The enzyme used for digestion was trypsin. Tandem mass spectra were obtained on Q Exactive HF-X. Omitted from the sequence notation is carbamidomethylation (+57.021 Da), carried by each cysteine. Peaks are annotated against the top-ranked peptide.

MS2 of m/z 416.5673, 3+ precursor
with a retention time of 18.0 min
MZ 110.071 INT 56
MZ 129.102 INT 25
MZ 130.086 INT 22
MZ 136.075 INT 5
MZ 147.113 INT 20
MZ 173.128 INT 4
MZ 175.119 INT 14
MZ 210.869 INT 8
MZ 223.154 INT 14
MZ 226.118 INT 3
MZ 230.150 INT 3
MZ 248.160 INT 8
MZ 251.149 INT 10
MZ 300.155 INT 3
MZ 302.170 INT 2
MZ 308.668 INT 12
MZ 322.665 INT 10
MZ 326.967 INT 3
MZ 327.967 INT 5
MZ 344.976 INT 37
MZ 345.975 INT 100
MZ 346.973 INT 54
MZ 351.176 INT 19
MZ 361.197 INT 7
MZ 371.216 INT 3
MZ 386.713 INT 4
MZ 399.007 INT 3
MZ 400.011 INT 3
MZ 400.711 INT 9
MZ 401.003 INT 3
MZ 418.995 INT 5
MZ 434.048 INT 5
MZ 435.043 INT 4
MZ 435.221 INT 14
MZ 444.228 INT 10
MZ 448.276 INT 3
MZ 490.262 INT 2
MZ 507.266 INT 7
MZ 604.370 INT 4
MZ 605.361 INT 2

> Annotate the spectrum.
147.113 y1+ +K
248.160 y2+ +T
448.276 y4+ +SL
604.370 y6+ +GV
371.216 y7++ +H
251.149 b2+ +HI
507.266 b4+ +QQ
322.665 b5++ +H
351.176 b6++ +G
400.711 b7++ +V
444.228 b8++ +S
129.102 y1-H2O+
130.086 y1-NH3+
230.150 y2-H2O+
361.197 b3-H2O+
435.221 b8-H2O++
223.154 a2+
302.170 int. SLT
110.071 immonium H

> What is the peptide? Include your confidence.
  HIQQHGVSLTK	secure, 99%

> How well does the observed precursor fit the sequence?
The error is +1.5 ppm relative to the theoretical m/z of 416.5667.

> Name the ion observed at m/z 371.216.
mz=371.216; ion=y7++; description=the last 7 residues (HGVSLTK), charge 2+